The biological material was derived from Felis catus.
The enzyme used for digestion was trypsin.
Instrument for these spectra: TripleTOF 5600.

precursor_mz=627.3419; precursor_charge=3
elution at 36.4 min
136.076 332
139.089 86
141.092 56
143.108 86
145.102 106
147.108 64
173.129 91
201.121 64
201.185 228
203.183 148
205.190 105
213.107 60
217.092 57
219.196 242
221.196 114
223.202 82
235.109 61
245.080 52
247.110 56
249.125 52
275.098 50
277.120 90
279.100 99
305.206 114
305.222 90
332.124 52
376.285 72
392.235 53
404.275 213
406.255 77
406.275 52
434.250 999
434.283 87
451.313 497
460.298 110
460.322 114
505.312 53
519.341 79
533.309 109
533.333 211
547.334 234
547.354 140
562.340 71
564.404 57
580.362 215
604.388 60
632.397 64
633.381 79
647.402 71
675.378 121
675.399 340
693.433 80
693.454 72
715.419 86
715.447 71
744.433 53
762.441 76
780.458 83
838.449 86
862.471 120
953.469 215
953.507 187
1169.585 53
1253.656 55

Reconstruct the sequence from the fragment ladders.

The neutral mass calculated from the precursor m/z 627.3419 and charge 3+ is 1879.004 Da.

Stepping through the y ions from the C-terminus, beginning from water plus a proton (19.018):
y1 451.313: +432.295 = K(+304.21)
y2 580.362: +129.049 = E
y3 693.454: +113.092 = L/I
From the end of the y ladder to the whole peptide (MH+): 1186.56 = a gap of unknown composition

In the b series, reading runs from the N-terminus and begins at a proton (1.007):
b1 434.250: +433.243 = E with the terminal +304.21
b2 547.334: +113.084 = L/I
b3 675.399: +128.065 = Q
b4 838.449: +163.050 = Y
b5 953.469: +115.020 = D

The complement of y 693.454 lies 234.10 from b 953.469: maybe A + Y, or F + S, or H + P; order not shown

These singly charged ions give only part of the sequence: (itraq8)-ELQYD(234.10 Da)LEK(itraq8). L = Leu or Ile.

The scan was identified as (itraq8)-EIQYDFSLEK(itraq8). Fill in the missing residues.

FS weighs 234.100, for the gap of 234.10.
Peptide mass: 1879.019 Da (calculated).

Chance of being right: 0.99
Identified fragments: {"imm. Y": 136.076, "internal-SL": 201.121, "a1": 406.255, "b1": 434.250, "y1-NH3": 434.283, "y1": 451.313, "a2": 519.341, "b2": 547.334, "y2-H2O": 562.340, "y2": 580.362, "a3": 647.402, "b3": 675.399, "y3": 693.454, "y4": 780.458, "b4": 838.449, "b5": 953.469, "b7-H2O": 1169.585}